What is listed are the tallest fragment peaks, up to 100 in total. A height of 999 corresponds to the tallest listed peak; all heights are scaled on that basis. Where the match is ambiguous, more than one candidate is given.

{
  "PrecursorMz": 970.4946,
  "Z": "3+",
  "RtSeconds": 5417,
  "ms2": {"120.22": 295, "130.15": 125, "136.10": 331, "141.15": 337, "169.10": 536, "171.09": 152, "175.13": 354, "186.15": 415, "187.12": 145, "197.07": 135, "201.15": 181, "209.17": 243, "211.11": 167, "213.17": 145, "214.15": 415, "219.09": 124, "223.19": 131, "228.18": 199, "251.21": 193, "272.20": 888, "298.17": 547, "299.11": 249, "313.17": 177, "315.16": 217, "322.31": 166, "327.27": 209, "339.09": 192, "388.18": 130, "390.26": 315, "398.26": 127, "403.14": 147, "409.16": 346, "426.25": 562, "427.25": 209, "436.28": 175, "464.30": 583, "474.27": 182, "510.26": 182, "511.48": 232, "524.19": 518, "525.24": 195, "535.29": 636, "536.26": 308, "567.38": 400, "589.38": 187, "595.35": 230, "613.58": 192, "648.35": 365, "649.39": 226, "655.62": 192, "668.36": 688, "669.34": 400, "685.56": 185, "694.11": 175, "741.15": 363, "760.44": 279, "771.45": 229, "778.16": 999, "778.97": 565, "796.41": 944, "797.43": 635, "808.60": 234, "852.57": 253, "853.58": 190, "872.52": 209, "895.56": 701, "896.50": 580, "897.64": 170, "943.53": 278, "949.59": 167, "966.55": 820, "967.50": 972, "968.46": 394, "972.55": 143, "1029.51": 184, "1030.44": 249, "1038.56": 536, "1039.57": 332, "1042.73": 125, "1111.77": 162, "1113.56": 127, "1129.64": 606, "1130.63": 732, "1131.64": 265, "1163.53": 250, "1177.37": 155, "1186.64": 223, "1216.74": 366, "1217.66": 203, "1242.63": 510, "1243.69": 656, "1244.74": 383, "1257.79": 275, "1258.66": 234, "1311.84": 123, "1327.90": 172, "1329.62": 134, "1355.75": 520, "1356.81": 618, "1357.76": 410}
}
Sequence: NVLHALGFDAFGLPAEQYAVQTGTHPR
Confidence: 99%
Elemental formula: C132H197N37O38 | Precursor error: -0.0 ppm | Share of listed intensity explained: 46% | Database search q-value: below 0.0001 | Species: Mycolicibacterium smegmatis | Neutral mass: 2908.462 Da
Assigned peaks: 175.13 (y1); 272.20 (y2); 409.16 (y3); 510.26 (y4); 567.38 (y5); 668.36 (y6); 796.41 (y7); 895.56 (y8); 966.55 (y9); 1129.64 (y10); 1257.79 (y11); 694.11 (y12 2+); 778.16 (y14 2+); 1029.51 (y19 2+); 214.15 (b2); 327.27 (b3); 464.30 (b4); 535.29 (b5); 852.57 (b8); 967.50 (b9); 1038.56 (b10); 1242.63 (b12); 1355.75 (b13); 197.07 (b2-NH3); 186.15 (a2); 436.28 (a4); 648.35 (b6 or y18 3+); 949.59 (b9-H2O or y9-NH3); 120.22 (immonium F); 136.10 (immonium Y); 968.46 (b9 isotope); 1039.57 (b10 isotope); 1258.66 (y11 isotope)

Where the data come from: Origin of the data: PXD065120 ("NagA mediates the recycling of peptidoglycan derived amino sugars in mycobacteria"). Organism(s): Mycolicibacterium smegmatis. The sample: material: whole cells; medium: Middlebrook 7H9; time: mid-exponential phase (OD600 0.8); genotype: wild type. The protease used was trypsin. MS/MS acquired on Orbitrap Fusion. Fragment masses are of low resolution, good to about 0.5 m/z.